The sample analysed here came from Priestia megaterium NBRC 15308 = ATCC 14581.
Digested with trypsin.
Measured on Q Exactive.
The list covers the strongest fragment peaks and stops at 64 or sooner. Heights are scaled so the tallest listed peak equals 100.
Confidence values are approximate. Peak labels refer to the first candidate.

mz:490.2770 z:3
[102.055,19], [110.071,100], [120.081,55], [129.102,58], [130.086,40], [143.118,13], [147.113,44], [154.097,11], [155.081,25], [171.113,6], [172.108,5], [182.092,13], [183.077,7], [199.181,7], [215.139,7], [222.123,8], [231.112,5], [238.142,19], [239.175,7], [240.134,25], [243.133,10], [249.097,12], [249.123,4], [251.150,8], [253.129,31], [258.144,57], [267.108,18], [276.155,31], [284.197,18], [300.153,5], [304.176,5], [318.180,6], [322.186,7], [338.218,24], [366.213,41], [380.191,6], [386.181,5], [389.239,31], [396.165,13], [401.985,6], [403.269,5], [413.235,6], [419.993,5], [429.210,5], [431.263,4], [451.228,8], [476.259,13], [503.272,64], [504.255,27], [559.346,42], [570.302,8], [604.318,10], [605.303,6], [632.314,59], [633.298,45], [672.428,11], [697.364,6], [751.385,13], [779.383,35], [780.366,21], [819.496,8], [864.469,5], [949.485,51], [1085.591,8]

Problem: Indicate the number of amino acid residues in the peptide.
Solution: Length: 13 residues.

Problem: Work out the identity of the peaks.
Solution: {"110.071": "Imm-H", "503.272": "b5-H2O", "632.314": "b6-H2O", "129.102": "y1-H2O", "258.144": "y2-H2O", "120.081": "Imm-F", "949.485": "b9-H2O", "633.298": "b6-NH3", "147.113": "y1", "559.346": "y5", "366.213": "b4-H2O", "130.086": "y1-NH3", "779.383": "b7-H2O", "276.155": "y2", "253.129": "b3-H2O", "389.239": "y3", "504.255": "b5-NH3", "780.366": "b7-NH3", "102.055": "Imm-E", "284.197": "int. LGL", "267.108": "int. HE", "143.118": "int. LG-CO", "182.092": "b2-H2O", "249.097": "int. HE-H2O", "672.428": "y6", "243.133": "int. IE", "819.496": "y7", "251.150": "int. IH", "1085.591": "y9", "451.228": "int. AIHE", "215.139": "int. IE-CO", "322.186": "int. AIH", "183.077": "b2-NH3", "380.191": "int. IHE", "171.113": "int. LG", "318.180": "int. FLG", "172.108": "a2", "431.263": "int. FLGL"}

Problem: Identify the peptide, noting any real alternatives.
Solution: QAAIHEFLGLIEK
Assignment confidence: firm